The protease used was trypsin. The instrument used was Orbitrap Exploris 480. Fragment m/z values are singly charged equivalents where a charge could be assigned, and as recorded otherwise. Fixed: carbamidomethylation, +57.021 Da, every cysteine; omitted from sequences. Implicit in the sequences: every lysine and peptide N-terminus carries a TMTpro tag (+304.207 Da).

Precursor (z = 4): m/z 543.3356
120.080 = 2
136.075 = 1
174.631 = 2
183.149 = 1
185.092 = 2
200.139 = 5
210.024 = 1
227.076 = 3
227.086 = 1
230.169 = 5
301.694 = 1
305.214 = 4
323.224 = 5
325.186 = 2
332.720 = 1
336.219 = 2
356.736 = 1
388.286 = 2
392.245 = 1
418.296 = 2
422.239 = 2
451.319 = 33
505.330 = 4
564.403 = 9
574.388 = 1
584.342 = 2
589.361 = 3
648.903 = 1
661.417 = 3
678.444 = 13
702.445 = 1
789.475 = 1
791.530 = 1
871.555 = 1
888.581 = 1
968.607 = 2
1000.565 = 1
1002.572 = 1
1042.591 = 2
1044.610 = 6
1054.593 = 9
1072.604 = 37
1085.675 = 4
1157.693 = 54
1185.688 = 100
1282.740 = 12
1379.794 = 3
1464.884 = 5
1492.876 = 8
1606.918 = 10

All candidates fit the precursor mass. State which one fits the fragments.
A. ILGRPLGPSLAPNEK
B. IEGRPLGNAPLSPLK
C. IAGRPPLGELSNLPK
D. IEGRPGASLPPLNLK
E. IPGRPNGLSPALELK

The answer is D, IEGRPGASLPPLNLK. The number of matched b and y ions is 2 for A, 4 for B, 4 for C, 12 for D and 4 for E.

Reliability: firm
Assignments: 451.319 (y1 +K) | 564.403 (y2 +L) | 678.444 (y3 +N) | 791.530 (y4 +L) | 888.581 (y5 +P) | 418.296 (b1 +I) | 1072.604 (b8) | 1185.688 (b9 +L) | 1282.740 (b10 +P) | 1379.794 (b11 +P) | 1492.876 (b12 +L) | 1606.918 (b13 +N) | 661.417 (y3-17) | 871.555 (y5-17) | 968.607 (y6-17) | 1054.593 (b8-18) | 584.342 (b9-18^2+) | 1044.610 (a8) | 1157.693 (a9) | 1464.884 (a12) | 325.186 (PLN internal) | 422.239 (PPLN internal) | 305.214 (whole tag)